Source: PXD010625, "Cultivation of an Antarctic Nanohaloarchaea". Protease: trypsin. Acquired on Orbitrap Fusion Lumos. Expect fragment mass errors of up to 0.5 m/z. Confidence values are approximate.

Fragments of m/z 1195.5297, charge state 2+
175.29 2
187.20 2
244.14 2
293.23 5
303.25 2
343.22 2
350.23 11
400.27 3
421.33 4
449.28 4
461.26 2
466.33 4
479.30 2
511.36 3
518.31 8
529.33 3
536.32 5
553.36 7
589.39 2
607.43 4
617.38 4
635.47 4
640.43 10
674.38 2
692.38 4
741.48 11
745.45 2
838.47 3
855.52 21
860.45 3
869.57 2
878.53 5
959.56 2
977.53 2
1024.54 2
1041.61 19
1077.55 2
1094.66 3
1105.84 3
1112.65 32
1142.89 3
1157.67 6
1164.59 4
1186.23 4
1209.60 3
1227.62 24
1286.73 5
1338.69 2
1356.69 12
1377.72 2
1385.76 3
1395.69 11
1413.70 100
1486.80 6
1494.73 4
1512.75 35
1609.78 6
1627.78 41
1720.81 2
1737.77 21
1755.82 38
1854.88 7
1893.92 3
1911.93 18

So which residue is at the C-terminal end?
R, arginine.

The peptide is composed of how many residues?
The peptide has 21 residues.

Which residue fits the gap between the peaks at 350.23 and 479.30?
Here the gap is 129.07, a match for glutamate (E) with its residue mass of 129.04.

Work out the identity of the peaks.
175.29: y1 | 187.20: b2 | 303.25: y2 | 350.23: b3 | 449.28: y3-NH3 | 461.26: b4-H2O | 466.33: y3 | 479.30: b4 | 518.31: b5-H2O | 553.36: y4 | 607.43: a6 | 617.38: b6-H2O | 635.47: b6 | 640.43: y5 | 741.48: y6 | 745.45: b7-H2O | 838.47: y7-NH3 | 855.52: y7 | 860.45: b8-H2O | 959.56: b9-H2O | 977.53: b9 | 1024.54: y8-NH3 | 1041.61: y8 | 1094.66: y9-H2O | 1112.65: y9 | 1209.60: y10-H2O | 1227.62: y10 | 1338.69: y11-H2O | 1356.69: y11 | 1395.69: y12-H2O | 1413.70: y12 | 1494.73: y13-H2O | 1512.75: y13 | 1609.78: y14-H2O | 1627.78: y14 | 1737.77: y15-H2O | 1755.82: y15 | 1854.88: y16 | 1893.92: y17-H2O | 1911.93: y17

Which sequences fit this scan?
SVYEGVQDVGEDAWNTSSYQR - 99%

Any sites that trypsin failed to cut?
Zero.